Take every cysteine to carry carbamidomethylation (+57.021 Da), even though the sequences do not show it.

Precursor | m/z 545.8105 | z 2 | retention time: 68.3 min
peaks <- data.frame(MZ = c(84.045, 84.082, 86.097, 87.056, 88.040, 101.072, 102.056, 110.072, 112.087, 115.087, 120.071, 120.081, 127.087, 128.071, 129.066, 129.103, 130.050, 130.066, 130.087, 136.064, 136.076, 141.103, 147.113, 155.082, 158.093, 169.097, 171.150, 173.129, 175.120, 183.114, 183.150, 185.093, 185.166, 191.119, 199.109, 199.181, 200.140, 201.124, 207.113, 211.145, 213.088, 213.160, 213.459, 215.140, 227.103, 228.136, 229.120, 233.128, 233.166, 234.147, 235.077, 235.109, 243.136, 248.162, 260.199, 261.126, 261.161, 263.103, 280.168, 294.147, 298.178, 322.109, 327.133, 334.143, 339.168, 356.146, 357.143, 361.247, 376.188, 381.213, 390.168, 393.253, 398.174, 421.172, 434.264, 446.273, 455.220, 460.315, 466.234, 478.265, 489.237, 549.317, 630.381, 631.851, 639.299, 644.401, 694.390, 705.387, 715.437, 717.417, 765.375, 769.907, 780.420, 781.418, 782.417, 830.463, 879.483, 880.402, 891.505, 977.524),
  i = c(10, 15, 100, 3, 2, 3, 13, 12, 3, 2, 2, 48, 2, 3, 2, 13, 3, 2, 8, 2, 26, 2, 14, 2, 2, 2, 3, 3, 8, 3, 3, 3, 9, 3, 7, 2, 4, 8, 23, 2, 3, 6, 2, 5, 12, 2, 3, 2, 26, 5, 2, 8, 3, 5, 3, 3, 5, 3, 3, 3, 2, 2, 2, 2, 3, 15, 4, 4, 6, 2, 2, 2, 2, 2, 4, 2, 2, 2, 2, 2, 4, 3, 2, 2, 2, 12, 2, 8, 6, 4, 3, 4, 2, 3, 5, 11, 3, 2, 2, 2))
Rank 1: LFDAPLSISK (99%)
Mods: none
Theoretical neutral mass: 1089.6070 Da
Share of listed intensity explained: 46%
Measured neutral mass: 1089.606 Da
Residues whose order the peaks leave open: P5-L6, S7-I8
Annotated peaks: [(84.082, "K-NH3 immonium"), (86.097, "L/I immonium"), (88.040, "D immonium"), (120.081, "F immonium"), (129.103, "y1-H2O+"), (130.087, "y1-NH3+"), (147.113, "y1+"), (233.166, "a2+"), (234.147, "y2+"), (261.161, "b2+"), (280.168, "int. PLS-H2O"), (298.178, "int. PLS"), (334.143, "int. FDA"), (376.188, "b3+"), (434.264, "y4+"), (644.401, "y6+"), (715.437, "y7+"), (830.463, "y8+"), (977.524, "y9+")]
Probably co-isolated: SFYPEEVSSM[+15.9949]VLTK, charge 3, m/z 544.93; its peaks: b2+ 235.109, y2+ 248.162, y3+ 361.247, b3+ 398.174, y4+ 460.315, y7+ 781.418

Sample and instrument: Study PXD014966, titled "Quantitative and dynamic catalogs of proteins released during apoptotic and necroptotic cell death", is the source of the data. The sample was obtained from Homo sapiens. Sample details: time: 1 h; method: label-free. Peptides were produced with trypsin as the protease. The spectra were recorded with HCD fragmentation.